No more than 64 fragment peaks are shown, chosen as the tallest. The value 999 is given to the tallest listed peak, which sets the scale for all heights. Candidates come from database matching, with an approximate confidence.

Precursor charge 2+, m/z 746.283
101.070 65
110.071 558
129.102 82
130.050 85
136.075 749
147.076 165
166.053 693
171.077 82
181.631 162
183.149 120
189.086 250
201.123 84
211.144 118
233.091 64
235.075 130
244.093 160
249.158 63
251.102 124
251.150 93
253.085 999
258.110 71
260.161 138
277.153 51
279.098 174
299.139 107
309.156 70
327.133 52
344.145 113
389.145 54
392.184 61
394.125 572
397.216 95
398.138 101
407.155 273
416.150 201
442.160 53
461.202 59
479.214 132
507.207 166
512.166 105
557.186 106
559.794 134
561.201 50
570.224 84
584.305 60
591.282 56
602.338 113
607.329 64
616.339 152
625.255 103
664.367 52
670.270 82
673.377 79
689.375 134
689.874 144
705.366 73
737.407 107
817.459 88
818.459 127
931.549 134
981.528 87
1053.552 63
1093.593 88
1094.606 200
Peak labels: 166.053 -> y1 +M[+15.9949], 253.085 -> y2 +S, 416.150 -> y3 +Y, 279.098 -> b2 +YD, 394.125 -> b3 +D, 507.207 -> b4 +L, 670.270 -> b5 +Y, 189.086 -> y2-64, 235.075 -> y2-18, 398.138 -> y3-18, 561.201 -> y4-18, 251.102 -> a2, 479.214 -> a4, 244.093 -> internal-DQ, 249.158 -> internal-LY-28, 277.153 -> internal-LY, 299.139 -> internal-YY-28, 327.133 -> internal-YY, 344.145 -> internal-DDL, 392.184 -> internal-DLY, 407.155 -> internal-YDQ, 101.070 -> Imm-Q, 136.075 -> Imm-Y
Candidates, best first:
1. YDDLYDQYYSM[+15.9949], 0.99
Mods: oxidation on M11
Bonds covered: 7 of 10
Neutral mass: 1490.551 Da
Order not fixed by the main ion series: Y1-D2, D6-Y8

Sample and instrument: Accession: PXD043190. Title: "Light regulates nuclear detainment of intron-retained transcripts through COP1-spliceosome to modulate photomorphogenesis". Sample origin: Arabidopsis thaliana. Immunoprecipitation of tagged DCS proteins, on-bead Lys-C/trypsin digestion, StageTip cleanup; Easy-nLC 1200 with a 35 cm C18 column, 75 min gradient; Orbitrap Eclipse DDA with HCD fragmentation and ion-trap MS2. Experimental condition: genotype: DCS2 overexpression (YFP tag); treatment: immunoprecipitation bait DCS2 (YFP tag). For digestion, trypsin was used. Method used for fragmentation: HCD.